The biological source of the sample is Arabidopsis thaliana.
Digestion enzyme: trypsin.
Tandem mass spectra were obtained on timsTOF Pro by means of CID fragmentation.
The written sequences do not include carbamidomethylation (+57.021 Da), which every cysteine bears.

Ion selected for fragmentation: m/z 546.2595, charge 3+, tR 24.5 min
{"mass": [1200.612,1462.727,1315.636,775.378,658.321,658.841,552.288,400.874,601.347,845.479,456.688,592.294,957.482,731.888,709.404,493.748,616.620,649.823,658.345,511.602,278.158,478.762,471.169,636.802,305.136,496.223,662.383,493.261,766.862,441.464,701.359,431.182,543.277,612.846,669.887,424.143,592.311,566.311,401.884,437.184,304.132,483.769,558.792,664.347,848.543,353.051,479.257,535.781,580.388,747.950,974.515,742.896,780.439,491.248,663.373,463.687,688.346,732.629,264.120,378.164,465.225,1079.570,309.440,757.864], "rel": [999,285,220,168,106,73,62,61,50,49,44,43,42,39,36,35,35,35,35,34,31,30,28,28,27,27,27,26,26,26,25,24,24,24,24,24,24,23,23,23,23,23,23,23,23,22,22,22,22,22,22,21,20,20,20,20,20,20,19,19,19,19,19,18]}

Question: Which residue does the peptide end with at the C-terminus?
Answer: Arginine (R).

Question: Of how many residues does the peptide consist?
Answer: 13 residues in total.

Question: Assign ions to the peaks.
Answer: b3-H2O = 304.132, y7-H2O²⁺ = 478.762, y7-NH3²⁺ = 479.257, y8-H2O²⁺ = 543.277, y8²⁺ = 552.288, y9-NH3²⁺ = 592.294, y10-NH3²⁺ = 649.823, y10²⁺ = 658.321, y12-NH3²⁺ = 766.862, y12²⁺ = 775.378, y6 = 845.479, y7-NH3 = 957.482, y7 = 974.515, y9 = 1200.612, y10 = 1315.636, y11 = 1462.727

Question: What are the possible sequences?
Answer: SSFDPEEHELYKR
Estimated probability: 99%

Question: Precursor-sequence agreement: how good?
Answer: Theoretical m/z = 546.2582, thus error = +2.3 ppm.

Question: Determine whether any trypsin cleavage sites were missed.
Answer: n = 1; after K12.

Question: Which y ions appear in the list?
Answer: y6, y7, y8, y9, y10, y11 and y12.

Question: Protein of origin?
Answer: Arginyl-tRNA--protein transferase 1 (ATE1, Q9ZT48), residues 323 to 335 (not unique: other genes encoding it, 2).